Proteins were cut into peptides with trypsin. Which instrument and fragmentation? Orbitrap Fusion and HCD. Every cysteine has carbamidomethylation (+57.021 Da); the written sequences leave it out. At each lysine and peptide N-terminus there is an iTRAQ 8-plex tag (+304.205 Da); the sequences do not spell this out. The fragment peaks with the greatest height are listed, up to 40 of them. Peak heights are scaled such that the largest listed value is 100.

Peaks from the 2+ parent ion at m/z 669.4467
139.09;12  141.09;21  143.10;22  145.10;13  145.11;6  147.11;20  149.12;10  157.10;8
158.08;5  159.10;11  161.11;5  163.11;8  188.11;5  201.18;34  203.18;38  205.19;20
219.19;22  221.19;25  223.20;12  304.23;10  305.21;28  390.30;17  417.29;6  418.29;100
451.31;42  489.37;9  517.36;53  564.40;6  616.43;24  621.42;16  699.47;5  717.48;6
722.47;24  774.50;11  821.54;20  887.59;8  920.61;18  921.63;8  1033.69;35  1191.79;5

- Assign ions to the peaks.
  390.30 (a1+), 418.29 (b1+), 451.31 (y1+), 489.37 (a2+), 517.36 (b2+), 564.40 (y2+), 616.43 (b3+), 621.42 (y3+), 699.47 (b4-H2O+), 717.48 (b4+), 722.47 (y4+), 774.50 (b5+), 821.54 (y5+), 887.59 (b6+), 920.61 (y6+)

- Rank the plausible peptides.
  LVVTGLK - secure, 99%